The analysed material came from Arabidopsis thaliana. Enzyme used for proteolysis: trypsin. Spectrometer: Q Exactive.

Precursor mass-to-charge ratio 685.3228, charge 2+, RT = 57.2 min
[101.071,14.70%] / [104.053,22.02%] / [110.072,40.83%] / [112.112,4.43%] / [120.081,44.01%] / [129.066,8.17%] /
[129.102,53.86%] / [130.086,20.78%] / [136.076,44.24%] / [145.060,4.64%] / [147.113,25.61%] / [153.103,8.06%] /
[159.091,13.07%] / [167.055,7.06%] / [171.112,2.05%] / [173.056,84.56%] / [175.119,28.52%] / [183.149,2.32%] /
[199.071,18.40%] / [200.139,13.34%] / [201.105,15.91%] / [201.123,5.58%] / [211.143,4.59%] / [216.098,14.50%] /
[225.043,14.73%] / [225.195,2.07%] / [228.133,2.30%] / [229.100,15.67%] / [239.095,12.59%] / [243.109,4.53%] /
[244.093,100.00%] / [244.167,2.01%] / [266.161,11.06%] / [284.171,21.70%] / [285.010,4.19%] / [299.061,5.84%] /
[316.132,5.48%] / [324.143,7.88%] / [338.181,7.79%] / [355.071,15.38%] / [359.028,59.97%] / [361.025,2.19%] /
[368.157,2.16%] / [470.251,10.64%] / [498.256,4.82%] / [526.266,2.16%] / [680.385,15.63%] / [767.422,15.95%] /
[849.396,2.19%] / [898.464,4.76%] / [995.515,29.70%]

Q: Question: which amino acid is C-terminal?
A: Lysine, symbol K.

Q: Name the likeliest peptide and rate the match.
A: DGAMPMSPLWHK, 99%

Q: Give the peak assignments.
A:
y1	147.113
y2	284.171
y3	470.251
y5	680.385
y6	767.422
y7	898.464
y8	995.515
y8++	498.256
b2	173.056
b3	244.093
y1-H2O	129.102
y1-NH3	130.086
y2-H2O	266.161
a2	145.060
a3	216.098
int(GA-CO)	101.071
int(GA)	129.066
int(PL-CO)	183.149
int(MP-CO)	201.105
int(PL)	211.143
int(MP)	229.100
int(PMS)	316.132
int(WH)	324.143
int(PMSPL)	526.266
Imm-M	104.053
Imm-H	110.072
Imm-W	159.091

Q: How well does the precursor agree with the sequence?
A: m/z (calc) = 685.3232; error = -0.6 ppm.